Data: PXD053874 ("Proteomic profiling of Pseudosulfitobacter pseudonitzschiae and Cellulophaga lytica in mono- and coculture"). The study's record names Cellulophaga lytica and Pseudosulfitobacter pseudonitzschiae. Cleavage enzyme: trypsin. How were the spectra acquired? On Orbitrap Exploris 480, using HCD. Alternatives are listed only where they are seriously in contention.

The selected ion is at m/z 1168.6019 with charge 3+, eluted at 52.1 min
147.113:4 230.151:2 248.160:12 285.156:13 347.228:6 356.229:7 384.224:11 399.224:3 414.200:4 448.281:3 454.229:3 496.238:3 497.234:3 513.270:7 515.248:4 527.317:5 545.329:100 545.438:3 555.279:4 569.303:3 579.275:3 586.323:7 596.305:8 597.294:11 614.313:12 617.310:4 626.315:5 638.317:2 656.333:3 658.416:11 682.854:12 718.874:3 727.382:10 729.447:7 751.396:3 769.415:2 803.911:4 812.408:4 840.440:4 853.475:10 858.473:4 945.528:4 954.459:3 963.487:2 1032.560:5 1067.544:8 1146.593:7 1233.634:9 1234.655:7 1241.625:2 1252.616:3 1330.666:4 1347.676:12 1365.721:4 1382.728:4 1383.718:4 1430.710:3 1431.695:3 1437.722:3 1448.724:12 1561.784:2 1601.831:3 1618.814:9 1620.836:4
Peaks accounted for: 147.113: y1 +K; 248.160: y2 +T; 347.228: y3 +V; 448.281: y4 +T; 545.329: y5 +P; 658.416: y6 +L; 729.447: y7 +A; 945.528: y9 +SE; 1032.560: y10 +S; 1146.593: y11 +N; 1233.634: y12 +S; 617.310: y12(2+); 1347.676: y13 +N; 1448.724: y14 +T; 1561.784: y15 +L; 1618.814: y16 +G; 285.156: b3 +VAN; 384.224: b4 +V; 513.270: b5 +E; 614.313: b6 +T; 954.459: b9 +PEN; 1067.544: b10 +I; 1382.728: b13 +TTI; 230.151: y2-18; 527.317: y5-18; 356.229: y7-18(2+); 1330.666: y13-17; 1430.710: y14-18; 1431.695: y14-17; 1601.831: y16-17; 496.238: b5-17; 596.305: b6-18; 597.294: b6-17; 1252.616: b12-17; 586.323: a6; 399.224: int(PTVT); 414.200: int(ANVE); 454.229: int(PENI); 555.279: int(PENIT)
Possible peptides:
#1 VANVETPENITTIASTMLGLTNSNSSEALPTVTK [99%]
PTMs: none
Chemical formula: C148H251N39O56S
Theoretical neutral mass: 3502.7713 Da
Intensity explained: 76%
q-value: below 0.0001
Source protein: Cytochrome c domain-containing protein (Celly_0450, F0R9G3)
Location: 269-302
Measured neutral mass: 3502.784 Da